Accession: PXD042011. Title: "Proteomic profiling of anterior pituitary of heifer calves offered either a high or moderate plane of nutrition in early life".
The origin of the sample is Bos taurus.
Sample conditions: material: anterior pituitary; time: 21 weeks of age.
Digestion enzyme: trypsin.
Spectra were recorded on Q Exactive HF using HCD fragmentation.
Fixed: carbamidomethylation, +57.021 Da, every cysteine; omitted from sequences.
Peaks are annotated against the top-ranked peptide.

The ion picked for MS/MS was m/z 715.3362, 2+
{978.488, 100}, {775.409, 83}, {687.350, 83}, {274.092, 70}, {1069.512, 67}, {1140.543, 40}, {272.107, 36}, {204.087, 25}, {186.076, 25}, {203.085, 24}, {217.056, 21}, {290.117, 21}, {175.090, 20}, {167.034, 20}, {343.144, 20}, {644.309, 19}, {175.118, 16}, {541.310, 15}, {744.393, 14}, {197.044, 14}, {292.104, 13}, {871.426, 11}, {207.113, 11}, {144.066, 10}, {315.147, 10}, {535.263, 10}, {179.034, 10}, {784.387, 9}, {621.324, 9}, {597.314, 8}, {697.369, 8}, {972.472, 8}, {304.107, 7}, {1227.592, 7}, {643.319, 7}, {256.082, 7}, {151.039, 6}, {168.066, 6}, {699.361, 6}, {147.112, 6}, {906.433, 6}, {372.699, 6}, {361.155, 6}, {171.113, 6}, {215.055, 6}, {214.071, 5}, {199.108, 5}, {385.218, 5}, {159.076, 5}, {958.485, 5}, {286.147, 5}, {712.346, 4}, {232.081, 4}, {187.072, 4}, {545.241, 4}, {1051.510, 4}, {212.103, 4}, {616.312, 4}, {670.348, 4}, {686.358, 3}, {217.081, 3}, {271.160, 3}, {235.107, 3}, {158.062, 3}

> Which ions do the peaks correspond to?
| m/z | ion |
|---|---|
| 147.112 | y1 |
| 621.324 | y6 |
| 784.387 | y7 |
| 871.426 | y8 |
| 972.472 | y9 |
| 1069.512 | y10 |
| 535.263 | y10^2+ |
| 1140.543 | y11 |
| 1227.592 | y12 |
| 203.085 | b2 |
| 290.117 | b3 |
| 361.155 | b4 |
| 1051.510 | y10-H2O |
| 272.107 | b3-H2O |
| 343.144 | b4-H2O |
| 175.090 | a2 |

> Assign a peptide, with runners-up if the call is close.
1. MASAPTSYGNTTTK (99%)

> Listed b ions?
b2, b3 and b4.